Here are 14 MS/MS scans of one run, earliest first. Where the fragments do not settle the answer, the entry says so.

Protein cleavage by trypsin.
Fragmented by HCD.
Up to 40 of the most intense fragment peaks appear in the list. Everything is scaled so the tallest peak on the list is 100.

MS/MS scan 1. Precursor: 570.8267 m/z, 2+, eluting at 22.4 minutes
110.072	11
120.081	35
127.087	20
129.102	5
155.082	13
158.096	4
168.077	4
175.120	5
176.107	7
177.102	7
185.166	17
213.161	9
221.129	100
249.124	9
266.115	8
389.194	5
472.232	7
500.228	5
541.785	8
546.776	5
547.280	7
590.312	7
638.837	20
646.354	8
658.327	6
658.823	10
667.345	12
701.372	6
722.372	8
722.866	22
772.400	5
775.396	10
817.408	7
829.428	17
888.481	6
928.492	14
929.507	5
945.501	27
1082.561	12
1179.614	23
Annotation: {"y1": 175.120, "y7": 701.372, "y8": 772.400, "y9": 829.428, "y10": 928.492, "b2": 213.161, "a2": 185.166}
Candidate: LVVGAGNGAVQR
P(correct): 0.90
Other contenders: none close
Modifications: none
Calculated mass: 1139.6411 Da
Explained intensity: 14%
Precursor neutral mass: 1139.639 Da

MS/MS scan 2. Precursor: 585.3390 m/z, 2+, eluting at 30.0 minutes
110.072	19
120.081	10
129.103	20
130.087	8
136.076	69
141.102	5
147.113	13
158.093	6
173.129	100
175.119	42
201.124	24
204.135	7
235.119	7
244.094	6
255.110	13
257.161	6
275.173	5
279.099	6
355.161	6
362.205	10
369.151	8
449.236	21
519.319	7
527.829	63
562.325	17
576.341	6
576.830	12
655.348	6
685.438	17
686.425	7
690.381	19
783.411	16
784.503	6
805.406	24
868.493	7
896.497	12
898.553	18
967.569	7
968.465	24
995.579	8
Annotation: {"y1": 175.119, "y6": 685.438, "y7": 784.503, "y8": 898.553, "y9^2": 527.829, "b6": 655.348, "b7": 783.411, "b8": 896.497, "y1-NH3": 158.093, "y2-NH3": 257.161, "y9-NH3^2": 519.319, "b2-NH3": 255.110, "b3-NH3": 369.151, "p-H2O^2": 576.341, "p-NH3^2": 576.830}
Candidate: DRNVVAQLVR
P(correct): 0.99
Other contenders: none close
Modifications: none
Calculated mass: 1168.6677 Da
Explained intensity: 35%
Precursor neutral mass: 1168.663 Da

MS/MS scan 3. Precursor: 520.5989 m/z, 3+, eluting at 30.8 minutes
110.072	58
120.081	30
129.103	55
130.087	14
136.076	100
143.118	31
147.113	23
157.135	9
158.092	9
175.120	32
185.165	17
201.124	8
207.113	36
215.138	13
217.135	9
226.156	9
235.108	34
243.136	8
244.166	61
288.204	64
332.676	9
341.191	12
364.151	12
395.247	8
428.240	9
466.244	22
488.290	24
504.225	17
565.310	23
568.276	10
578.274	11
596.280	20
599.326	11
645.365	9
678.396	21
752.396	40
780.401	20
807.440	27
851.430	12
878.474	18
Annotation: {"y1": 147.113, "y2": 244.166, "y4": 488.290, "y7": 851.430, "b6": 596.280, "b8": 780.401, "y1-H2O": 129.103, "y1-NH3": 130.087, "y2-H2O": 226.156, "b6-H2O": 578.274, "a2": 143.118, "int. SL": 201.124, "immonium H": 110.072, "immonium F": 120.081, "immonium Y": 136.076}
Candidate: LGHSNSLAYEPFPK
P(correct): 0.90
Other contenders: none close
Modifications: none
Calculated mass: 1558.7780 Da
Explained intensity: 50%
Precursor neutral mass: 1558.775 Da
Probable second peptide in the scan: YAELVYAGR (2+), giving y1 175.120, b2 235.108, b3 364.151, y4 466.244, y5 565.310, y6 678.396, y7 807.440, y8 878.474

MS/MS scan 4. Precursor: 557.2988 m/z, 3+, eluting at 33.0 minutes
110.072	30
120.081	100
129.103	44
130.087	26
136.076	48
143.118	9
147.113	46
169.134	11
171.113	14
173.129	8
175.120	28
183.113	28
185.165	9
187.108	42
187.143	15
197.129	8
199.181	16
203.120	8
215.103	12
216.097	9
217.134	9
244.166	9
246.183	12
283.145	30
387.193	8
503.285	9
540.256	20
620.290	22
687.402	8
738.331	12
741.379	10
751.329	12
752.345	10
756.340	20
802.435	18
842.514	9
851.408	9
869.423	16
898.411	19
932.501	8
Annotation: {"y1": 147.113, "y3^2": 187.143, "y7": 842.514, "y1-H2O": 129.103, "y1-NH3": 130.087, "a2": 171.113}
Candidate: TPVVMGNEPDKEILK
P(correct): 0.60
Other contenders: none close
Precursor neutral mass: 1668.875 Da

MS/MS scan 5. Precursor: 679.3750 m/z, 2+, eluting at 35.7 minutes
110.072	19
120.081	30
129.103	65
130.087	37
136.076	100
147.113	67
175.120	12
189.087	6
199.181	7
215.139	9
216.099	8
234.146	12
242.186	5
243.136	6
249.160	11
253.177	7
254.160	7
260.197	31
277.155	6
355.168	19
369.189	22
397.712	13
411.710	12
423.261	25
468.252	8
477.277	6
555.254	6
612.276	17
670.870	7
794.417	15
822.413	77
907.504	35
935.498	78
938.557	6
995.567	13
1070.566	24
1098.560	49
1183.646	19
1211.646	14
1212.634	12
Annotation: {"y1": 147.113, "y2": 260.197, "y3": 423.261, "b2": 254.160, "b3": 369.189, "b5": 555.254, "b6": 612.276, "b7^2": 355.168, "b8": 822.413, "b8^2": 411.710, "b9": 935.498, "b9^2": 468.252, "b10": 1098.560, "b11": 1211.646, "y1-H2O": 129.103, "y1-NH3": 130.087, "y2-H2O": 242.186, "y11-H2O": 1183.646, "a8": 794.417, "a9": 907.504, "a10": 1070.566, "p-NH3^2": 670.870, "int. IY-CO": 249.160, "int. IY": 277.155, "immonium Y": 136.076}
Candidate: RPDGEGPLIYLK
P(correct): 0.99
Other contenders: none close
Modifications: none
Calculated mass: 1356.7402 Da
Explained intensity: 82%
Precursor neutral mass: 1356.735 Da

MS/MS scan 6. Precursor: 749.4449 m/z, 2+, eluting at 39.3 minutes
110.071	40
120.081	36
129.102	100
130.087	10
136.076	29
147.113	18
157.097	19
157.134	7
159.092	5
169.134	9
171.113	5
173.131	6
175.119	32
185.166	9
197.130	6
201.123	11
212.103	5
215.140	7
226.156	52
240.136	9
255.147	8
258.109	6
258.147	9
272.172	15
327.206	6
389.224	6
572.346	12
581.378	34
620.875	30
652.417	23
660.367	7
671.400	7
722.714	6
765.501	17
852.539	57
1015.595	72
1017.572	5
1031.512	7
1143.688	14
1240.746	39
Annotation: {"y1": 175.119, "y2": 272.172, "y5": 581.378, "y6": 652.417, "y7": 765.501, "y8": 852.539, "y9": 1015.595, "y10": 1143.688, "y10^2": 572.346, "y11": 1240.746, "y11^2": 620.875, "y12^2": 671.400, "b2": 157.097, "b3": 258.147, "y2-NH3": 255.147, "b3-H2O": 240.136, "a2": 129.102, "int. VP-CO": 169.134, "int. VT-CO": 173.131, "int. VP": 197.130, "int. VT": 201.123, "int. PK": 226.156, "int. TPK": 327.206, "immonium Y": 136.076}
Candidate: GVTPKYSLAPLVPR
P(correct): 0.99
Other contenders: none close
Modifications: none
Calculated mass: 1496.8715 Da
Explained intensity: 77%
Precursor neutral mass: 1496.875 Da

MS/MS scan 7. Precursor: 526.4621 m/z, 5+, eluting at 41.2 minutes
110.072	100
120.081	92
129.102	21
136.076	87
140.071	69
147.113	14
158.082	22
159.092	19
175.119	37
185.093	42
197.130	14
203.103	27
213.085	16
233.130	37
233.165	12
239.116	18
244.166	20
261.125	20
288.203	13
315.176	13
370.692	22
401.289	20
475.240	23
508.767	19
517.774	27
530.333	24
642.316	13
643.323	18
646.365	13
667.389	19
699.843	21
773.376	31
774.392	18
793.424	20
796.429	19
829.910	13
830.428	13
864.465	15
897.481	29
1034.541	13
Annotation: {"y1": 175.119, "y2": 288.203, "y3": 401.289, "y4": 530.333, "y5": 667.389, "y6": 796.429, "y7": 897.481, "y8": 1034.541, "y8^2": 517.774, "y11^2": 699.843, "y12^2": 773.376, "y8-H2O^2": 508.767, "b2-H2O": 213.085, "a2": 203.103, "int. PY-CO": 233.130, "int. TH": 239.116, "int. PY": 261.125, "immonium H": 110.072, "immonium F": 120.081, "immonium Y": 136.076}
Candidate: ETPYLTHQIFNSYHTEHELLR
P(correct): 0.99
Other contenders: none close
Modifications: none
Calculated mass: 2627.2769 Da
Explained intensity: 62%
Precursor neutral mass: 2627.274 Da

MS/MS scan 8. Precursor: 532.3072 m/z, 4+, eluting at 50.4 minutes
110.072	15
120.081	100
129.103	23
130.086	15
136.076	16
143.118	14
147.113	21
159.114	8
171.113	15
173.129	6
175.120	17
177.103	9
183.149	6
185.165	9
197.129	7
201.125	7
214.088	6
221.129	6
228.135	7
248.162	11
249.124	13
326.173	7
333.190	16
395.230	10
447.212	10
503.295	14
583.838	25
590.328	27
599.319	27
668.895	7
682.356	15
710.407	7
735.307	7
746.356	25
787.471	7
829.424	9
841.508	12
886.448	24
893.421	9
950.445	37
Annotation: {"y1": 175.120, "y3": 333.190, "y5": 503.295, "y6": 590.328, "b3": 228.135, "b8": 841.508, "b11^2": 583.838, "b13^2": 668.895, "b7-H2O": 710.407, "int. PID": 326.173, "immonium H": 110.072}
Candidate: AGVLLHHLPIDIGTVSGISAR
P(correct): 0.90
Other contenders: none close
Modifications: none
Calculated mass: 2125.2008 Da
Explained intensity: 25%
Precursor neutral mass: 2125.200 Da

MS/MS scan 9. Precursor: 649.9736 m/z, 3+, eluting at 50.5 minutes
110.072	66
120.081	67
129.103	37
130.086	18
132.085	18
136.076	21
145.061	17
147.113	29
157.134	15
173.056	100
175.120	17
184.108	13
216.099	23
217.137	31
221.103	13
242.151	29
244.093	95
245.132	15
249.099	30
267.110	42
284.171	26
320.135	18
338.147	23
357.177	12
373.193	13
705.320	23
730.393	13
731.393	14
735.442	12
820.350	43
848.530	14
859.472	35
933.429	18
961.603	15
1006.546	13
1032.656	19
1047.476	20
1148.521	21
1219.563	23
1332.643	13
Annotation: {"y1": 147.113, "y2": 284.171, "y5": 705.320, "y6": 820.350, "y7": 933.429, "y8": 1047.476, "y9": 1148.521, "y10": 1219.563, "y11": 1332.643, "b2": 173.056, "b3": 244.093, "b4": 357.177, "y1-H2O": 129.103, "y1-NH3": 130.086, "a2": 145.061, "a3": 216.099, "int. ML-CO": 217.137, "int. LQ": 242.151, "int. ML": 245.132, "int. LQM": 373.193, "immonium H": 110.072, "immonium Y": 136.076}
Candidate: DGALQMLATNIDYEEHK
P(correct): 0.99
Other contenders: none close
Modifications: none
Calculated mass: 1946.9044 Da
Explained intensity: 64%
Precursor neutral mass: 1946.899 Da
Probable second peptide in the scan: EHALLAFTLGVK (2+), giving b2 267.110, b3 338.147, y7 735.442, y8 848.530, y9 961.603

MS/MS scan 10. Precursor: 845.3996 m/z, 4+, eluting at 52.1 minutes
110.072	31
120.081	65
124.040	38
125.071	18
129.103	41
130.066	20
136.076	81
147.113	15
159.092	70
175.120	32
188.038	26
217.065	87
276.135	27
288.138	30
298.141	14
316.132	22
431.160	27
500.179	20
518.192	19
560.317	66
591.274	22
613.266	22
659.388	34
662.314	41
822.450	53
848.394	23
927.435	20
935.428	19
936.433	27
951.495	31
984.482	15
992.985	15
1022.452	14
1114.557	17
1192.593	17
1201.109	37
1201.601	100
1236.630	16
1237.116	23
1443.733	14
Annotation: {"y1": 175.120, "y5": 591.274, "y6": 662.314, "y7": 848.394, "y8": 935.428, "y9": 1022.452, "b16^2": 936.433, "b17^2": 992.985, "b16-H2O^2": 927.435, "b17-NH3^2": 984.482, "immonium F": 120.081, "immonium Y": 136.076, "immonium W": 159.092}
Candidate: KNDATFPQRPM[Oxidation]YVYGSIWDASSWATEEGR
P(correct): 0.90
Other contenders: none close
Modifications: oxidation on M11
Calculated mass: 3377.5411 Da
Explained intensity: 34%
Precursor neutral mass: 3377.569 Da

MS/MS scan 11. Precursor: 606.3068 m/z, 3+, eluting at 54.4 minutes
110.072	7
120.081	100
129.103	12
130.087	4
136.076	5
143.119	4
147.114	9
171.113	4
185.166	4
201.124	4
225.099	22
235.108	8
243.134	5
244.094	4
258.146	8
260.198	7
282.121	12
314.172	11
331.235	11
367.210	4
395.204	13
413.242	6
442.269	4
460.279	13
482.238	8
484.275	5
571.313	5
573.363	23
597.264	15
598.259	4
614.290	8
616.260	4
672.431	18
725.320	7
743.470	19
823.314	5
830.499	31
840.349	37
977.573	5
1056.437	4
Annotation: {"y1": 147.114, "y2": 260.198, "y3": 331.235, "y4": 460.279, "y5": 573.363, "y6": 672.431, "y7": 743.470, "y8": 830.499, "y9": 977.573, "b2": 225.099, "b3": 282.121, "b4": 395.204, "b5": 482.238, "b6": 597.264, "b7": 725.320, "b8": 840.349, "y1-H2O": 129.103, "y1-NH3": 130.087, "y4-H2O": 442.269, "b10-H2O": 1056.437, "a4": 367.210, "int. GL-CO": 143.119, "int. GL": 171.113, "int. LS": 201.124, "int. FS": 235.108, "int. IE": 243.134, "int. DQ": 244.094, "int. GLS": 258.146, "int. IEA": 314.172, "int. AVIE": 413.242, "immonium H": 110.072, "immonium F": 120.081}
Candidate: SHGLSDQDFSAVIEALK
P(correct): 0.99
Other contenders: none close
Modifications: none
Calculated mass: 1815.9003 Da
Explained intensity: 92%
Precursor neutral mass: 1815.899 Da

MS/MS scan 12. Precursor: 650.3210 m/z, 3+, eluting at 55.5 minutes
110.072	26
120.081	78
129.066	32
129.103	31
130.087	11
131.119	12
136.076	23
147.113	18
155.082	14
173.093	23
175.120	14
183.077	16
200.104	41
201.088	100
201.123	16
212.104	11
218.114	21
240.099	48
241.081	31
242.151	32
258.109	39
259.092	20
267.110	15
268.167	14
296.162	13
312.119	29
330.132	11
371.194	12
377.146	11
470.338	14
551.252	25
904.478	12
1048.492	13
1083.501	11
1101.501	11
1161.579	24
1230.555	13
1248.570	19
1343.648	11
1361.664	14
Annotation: {"y2": 218.114, "b2": 201.088, "b9": 1101.501, "b9^2": 551.252, "b10": 1248.570, "b11": 1361.664, "y2-H2O": 200.104, "y3-NH3": 330.132, "b2-H2O": 183.077, "b3-H2O": 296.162, "b9-H2O": 1083.501, "b10-H2O": 1230.555, "b11-H2O": 1343.648, "a2": 173.093, "int. IQE": 371.194, "immonium F": 120.081}
Candidate: EAIQEQMDRFILQEQA
P(correct): 0.90
Other contenders: none close
Modifications: none
Calculated mass: 1947.9360 Da
Explained intensity: 45%
Precursor neutral mass: 1947.941 Da

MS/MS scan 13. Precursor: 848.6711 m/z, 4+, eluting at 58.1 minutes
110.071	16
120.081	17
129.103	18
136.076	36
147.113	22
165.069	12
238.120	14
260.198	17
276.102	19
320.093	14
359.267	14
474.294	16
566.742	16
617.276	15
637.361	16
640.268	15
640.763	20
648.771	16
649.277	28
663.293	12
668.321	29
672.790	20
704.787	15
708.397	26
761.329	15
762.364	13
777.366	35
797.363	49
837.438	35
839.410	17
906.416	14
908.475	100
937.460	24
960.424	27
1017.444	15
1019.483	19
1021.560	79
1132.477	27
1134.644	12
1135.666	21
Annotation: {"y1": 147.113, "y7": 777.366, "y8": 906.416, "y9": 1019.483, "b14^2": 839.410, "b16^2": 937.460, "y1-H2O": 129.103, "y6-NH3": 663.293, "immonium H": 110.071, "immonium F": 120.081, "immonium Y": 136.076}
Candidate: RLIDYGFHGPTM[Oxidation]SWPVPGTLMIEPTESESK
P(correct): 0.55
Other contenders: none close
Precursor neutral mass: 3390.655 Da
Probable second peptide in the scan: M[Oxidation]VHNGIEYGDM[Oxidation]QLIAEAYDVLK (3+), giving y2 260.198, y3 359.267, y4 474.294, y5 637.361, b6 668.321, y6 708.397, b7 797.363, y7 837.438, y8 908.475, b8 960.424, b9 1017.444, y9 1021.560, b10 1132.477, y10 1134.644

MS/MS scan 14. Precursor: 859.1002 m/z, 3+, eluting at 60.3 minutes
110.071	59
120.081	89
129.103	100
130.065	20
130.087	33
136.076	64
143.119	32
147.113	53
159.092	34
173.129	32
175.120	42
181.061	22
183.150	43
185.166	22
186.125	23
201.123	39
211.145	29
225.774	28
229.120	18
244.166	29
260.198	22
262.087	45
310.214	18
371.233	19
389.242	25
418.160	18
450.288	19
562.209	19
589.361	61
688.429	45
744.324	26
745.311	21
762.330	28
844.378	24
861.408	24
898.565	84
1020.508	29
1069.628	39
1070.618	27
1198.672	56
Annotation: {"y1": 147.113, "y2": 260.198, "y3": 389.242, "y5": 589.361, "y6": 688.429, "y8": 898.565, "y10": 1069.628, "y11": 1198.672, "b2": 262.087, "b4": 562.209, "b6": 762.330, "b7": 861.408, "y1-H2O": 129.103, "y1-NH3": 130.087, "y3-H2O": 371.233, "b6-H2O": 744.324, "b6-NH3": 745.311, "b7-NH3": 844.378, "int. SL-CO": 173.129, "int. PI-CO": 183.150, "int. SL": 201.123, "int. PI": 211.145, "int. VE": 229.120, "int. PIV": 310.214, "int. SSEN": 418.160, "immonium W": 159.092}
Candidate: NM[Oxidation]NWSLVSSENVEGNPIVTVELK
P(correct): 0.90
Other contenders: none close
Modifications: oxidation on M2
Calculated mass: 2574.2636 Da
Explained intensity: 65%
Precursor neutral mass: 2574.279 Da